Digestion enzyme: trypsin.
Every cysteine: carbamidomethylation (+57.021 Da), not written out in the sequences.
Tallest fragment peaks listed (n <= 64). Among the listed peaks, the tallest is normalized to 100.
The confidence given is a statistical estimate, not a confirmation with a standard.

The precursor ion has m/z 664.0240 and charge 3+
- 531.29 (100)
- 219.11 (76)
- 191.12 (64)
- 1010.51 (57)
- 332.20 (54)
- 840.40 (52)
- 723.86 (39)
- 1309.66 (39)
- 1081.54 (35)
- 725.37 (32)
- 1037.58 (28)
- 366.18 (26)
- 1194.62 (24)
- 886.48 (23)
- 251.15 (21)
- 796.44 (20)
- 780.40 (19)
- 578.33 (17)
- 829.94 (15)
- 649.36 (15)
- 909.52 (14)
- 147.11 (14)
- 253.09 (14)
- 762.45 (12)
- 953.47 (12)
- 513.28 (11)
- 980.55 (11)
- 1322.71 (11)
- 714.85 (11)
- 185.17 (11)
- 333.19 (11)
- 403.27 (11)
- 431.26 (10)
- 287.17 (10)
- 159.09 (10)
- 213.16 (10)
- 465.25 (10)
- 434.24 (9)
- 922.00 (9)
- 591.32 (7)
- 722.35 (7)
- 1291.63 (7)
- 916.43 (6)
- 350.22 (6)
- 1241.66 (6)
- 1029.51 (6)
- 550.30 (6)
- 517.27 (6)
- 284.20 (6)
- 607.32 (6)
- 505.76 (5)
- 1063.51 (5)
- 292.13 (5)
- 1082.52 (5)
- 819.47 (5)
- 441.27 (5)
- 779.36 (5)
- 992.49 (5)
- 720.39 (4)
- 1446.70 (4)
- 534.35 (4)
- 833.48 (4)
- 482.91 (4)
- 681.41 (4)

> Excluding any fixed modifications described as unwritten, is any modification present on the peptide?
None.

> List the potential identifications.
FALVLHDLAGLDGHPTWK (very high)

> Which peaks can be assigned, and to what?
147.11 [y1] | 159.09 [Imm-W] | 185.17 [internal LV-CO] | 191.12 [a2] | 213.16 [internal LV] | 219.11 [b2] | 251.15 [internal LH] | 253.09 [internal HD] | 284.20 [internal ALV] | 332.20 [b3] | 333.19 [y2] | 350.22 [internal VLH] | 366.18 [internal LHD] | 403.27 [a4] | 431.26 [b4] | 434.24 [y3] | 465.25 [internal VLHD] | 505.76 [y9 2+] | 513.28 [y4-H2O] | 531.29 [y4] | 591.32 [y16 3+] | 681.41 [b6] | 714.85 [y13-H2O 2+] | 723.86 [y13 2+] | 725.37 [y6] | 780.40 [y14 2+] | 796.44 [b7] | 829.94 [y15 2+] | 840.40 [y7] | 886.48 [y16 2+] | 909.52 [b8] | 922.00 [y17 2+] | 953.47 [y8] | 980.55 [b9] | 992.49 [y9-H2O] | 1010.51 [y9] | 1037.58 [b10] | 1081.54 [y10] | 1194.62 [y11] | 1291.63 [y12-H2O] | 1309.66 [y12] | 1322.71 [b13] | 1446.70 [y13]